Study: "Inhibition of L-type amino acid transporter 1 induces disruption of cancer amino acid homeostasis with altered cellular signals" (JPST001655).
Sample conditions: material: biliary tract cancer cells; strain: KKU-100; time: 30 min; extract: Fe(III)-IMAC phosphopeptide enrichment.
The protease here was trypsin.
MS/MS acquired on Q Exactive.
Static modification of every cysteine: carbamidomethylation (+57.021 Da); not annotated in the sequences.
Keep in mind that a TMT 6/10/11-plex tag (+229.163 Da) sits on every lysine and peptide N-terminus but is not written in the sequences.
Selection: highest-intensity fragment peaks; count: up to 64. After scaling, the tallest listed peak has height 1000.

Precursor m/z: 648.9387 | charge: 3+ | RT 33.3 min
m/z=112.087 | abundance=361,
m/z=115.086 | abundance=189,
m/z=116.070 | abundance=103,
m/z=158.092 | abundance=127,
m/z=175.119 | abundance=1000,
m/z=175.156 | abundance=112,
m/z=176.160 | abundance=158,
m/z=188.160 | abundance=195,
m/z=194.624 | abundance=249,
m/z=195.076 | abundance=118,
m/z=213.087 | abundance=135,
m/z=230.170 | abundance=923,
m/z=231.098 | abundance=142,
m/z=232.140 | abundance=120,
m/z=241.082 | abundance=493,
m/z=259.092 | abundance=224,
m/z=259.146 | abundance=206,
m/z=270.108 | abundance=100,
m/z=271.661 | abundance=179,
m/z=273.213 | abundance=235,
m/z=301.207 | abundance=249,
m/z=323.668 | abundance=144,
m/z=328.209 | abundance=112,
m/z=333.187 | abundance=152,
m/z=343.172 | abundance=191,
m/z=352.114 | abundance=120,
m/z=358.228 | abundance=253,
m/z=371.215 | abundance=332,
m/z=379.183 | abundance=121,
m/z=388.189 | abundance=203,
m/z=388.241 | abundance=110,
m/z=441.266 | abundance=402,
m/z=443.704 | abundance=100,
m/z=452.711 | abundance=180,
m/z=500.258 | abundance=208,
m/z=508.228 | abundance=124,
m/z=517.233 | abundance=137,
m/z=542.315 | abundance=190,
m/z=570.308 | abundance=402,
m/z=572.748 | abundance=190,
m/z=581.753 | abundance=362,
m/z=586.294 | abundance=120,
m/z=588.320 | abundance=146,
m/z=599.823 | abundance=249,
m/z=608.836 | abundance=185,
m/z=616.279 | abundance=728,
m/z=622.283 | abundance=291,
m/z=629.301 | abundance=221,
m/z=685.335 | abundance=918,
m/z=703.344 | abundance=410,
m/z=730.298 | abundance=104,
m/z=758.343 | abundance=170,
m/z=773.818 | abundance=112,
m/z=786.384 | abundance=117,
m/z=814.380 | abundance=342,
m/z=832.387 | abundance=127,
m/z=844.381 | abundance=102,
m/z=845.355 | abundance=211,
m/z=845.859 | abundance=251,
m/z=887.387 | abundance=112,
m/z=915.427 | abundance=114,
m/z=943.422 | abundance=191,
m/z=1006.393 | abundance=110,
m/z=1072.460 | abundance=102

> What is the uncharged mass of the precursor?
Using (m/z − 1.00728) × 3, the mass is 1943.794 Da.

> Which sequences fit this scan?
AGT[Phospho]EDEEEEEEGRR
Match confidence: 99%

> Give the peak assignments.
175.119: y1
388.241: y3
194.624: y3^2+
259.146: y4^2+
323.668: y5^2+
388.189: y6^2+
452.711: y7^2+
517.233: y8^2+
581.753: y9^2+
301.207: b1
358.228: b2
158.092: y1-17
371.215: y3-17
500.258: y4-17
629.301: y5-17
758.343: y6-17
379.183: y6-18^2+
887.387: y7-17
443.704: y7-18^2+
508.228: y8-18^2+
572.748: y9-18^2+
773.818: y13-98^2+
441.266: b3-98
570.308: b4-98
685.335: b5-98
814.380: b6-98
943.422: b7-98
1072.460: b8-98
273.213: a1
616.279: prec-98^3+
231.098: internal EE-28
241.082: internal EE-18
259.092: internal EE
343.172: internal EGR
112.087: immonium R-17
230.170: intact tag

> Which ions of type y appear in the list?
y1, y3, y4, y5, y6, y7, y8 and y9.